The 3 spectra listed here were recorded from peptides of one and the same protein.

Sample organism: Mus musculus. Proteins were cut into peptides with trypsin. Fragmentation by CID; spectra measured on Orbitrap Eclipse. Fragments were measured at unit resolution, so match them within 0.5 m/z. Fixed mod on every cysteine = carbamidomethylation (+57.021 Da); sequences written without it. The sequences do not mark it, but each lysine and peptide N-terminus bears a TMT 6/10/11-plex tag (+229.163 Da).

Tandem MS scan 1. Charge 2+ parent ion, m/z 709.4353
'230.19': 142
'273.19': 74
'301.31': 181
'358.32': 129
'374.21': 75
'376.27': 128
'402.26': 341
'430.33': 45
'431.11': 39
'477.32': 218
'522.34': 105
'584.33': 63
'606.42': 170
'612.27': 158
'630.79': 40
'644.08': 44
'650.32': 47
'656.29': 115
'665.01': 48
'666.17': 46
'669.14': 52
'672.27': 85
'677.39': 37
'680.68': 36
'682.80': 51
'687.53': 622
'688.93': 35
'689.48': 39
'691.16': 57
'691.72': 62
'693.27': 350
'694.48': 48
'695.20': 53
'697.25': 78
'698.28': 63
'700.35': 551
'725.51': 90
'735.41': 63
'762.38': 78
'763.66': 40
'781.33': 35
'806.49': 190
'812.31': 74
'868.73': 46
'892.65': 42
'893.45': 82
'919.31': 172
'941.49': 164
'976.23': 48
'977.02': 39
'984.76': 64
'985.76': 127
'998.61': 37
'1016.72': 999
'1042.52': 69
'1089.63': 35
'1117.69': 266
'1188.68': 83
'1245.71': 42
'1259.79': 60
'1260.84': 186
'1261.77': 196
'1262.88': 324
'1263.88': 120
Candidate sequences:
#1 ATPILSETK, confident, 99%
Ions assigned:
a1: 273.19
b1: 301.31
y1-H2O: 358.32
a2: 374.21
y1: 376.27
b2: 402.26
y2: 477.32
y3: 606.42
b4: 612.27
y4: 693.27
p-H2O²⁺: 700.35
b5: 725.51
y5: 806.49
b7: 941.49
y7-H2O: 998.61
y7: 1016.72
b8: 1042.52
y8: 1117.69

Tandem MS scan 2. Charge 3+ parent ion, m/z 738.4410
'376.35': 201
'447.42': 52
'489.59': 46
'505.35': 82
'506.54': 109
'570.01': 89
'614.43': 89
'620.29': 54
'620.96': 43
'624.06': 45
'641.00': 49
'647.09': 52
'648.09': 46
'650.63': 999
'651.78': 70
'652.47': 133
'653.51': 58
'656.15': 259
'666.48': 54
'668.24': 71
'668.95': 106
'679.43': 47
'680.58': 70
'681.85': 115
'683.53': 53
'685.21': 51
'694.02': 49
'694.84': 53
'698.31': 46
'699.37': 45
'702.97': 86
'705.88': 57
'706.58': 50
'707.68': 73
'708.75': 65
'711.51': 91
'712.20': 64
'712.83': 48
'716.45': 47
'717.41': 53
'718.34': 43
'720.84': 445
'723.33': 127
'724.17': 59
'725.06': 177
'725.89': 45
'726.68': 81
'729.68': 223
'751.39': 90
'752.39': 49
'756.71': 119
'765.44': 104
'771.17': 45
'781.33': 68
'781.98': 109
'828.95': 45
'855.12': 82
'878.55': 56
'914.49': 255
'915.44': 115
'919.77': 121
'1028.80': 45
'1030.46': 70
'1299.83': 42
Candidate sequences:
#1 TLVAHYPPVQILFEK, confident, 99%
Ions assigned:
y1: 376.35
y2: 505.35
b7²⁺: 506.54
b4: 614.43
y9²⁺: 650.63
y3: 652.47
y3 M+1: 653.51
b11²⁺: 725.06
b5: 751.39
b5 M+1: 752.39
y4: 765.44
b13²⁺: 855.12
y5: 878.55
b6: 914.49
b6 M+1: 915.44
b14²⁺: 919.77
y9: 1299.83

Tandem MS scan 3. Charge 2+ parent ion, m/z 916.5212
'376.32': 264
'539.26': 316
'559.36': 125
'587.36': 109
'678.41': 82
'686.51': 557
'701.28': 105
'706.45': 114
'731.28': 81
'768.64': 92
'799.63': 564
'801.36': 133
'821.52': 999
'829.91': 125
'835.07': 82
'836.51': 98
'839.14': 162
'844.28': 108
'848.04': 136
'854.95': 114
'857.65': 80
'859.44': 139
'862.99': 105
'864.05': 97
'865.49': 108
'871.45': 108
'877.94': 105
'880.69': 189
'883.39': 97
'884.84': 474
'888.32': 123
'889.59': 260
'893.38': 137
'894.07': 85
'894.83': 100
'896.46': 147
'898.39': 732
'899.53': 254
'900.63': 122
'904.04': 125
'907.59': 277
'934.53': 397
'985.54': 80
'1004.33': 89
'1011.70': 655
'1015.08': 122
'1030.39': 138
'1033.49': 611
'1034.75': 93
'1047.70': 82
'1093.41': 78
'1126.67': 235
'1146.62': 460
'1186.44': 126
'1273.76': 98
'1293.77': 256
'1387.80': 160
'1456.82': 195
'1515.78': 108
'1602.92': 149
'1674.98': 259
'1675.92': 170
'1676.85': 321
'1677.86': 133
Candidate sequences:
#1 SQNFDLVIFYK, confident, 99%
Ions assigned:
y1: 376.32
y2: 539.26
b3: 559.36
a4: 678.41
y3: 686.51
b4: 706.45
y4: 799.63
b5: 821.52
p-H2O²⁺: 907.59
b6: 934.53
y6: 1011.70
b7: 1033.49
y7: 1126.67
b8: 1146.62
y8: 1273.76
b9: 1293.77
y9: 1387.80
b10: 1456.82
y10: 1515.78

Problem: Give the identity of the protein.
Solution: DNA mismatch repair protein Msh6 (Msh6, P54276).

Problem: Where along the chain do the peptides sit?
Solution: ATPILSETK (325-333), SQNFDLVIFYK (417-427), TLVAHYPPVQILFEK (583-597).

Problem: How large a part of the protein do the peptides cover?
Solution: 35 of 1358 residues, which is 3%.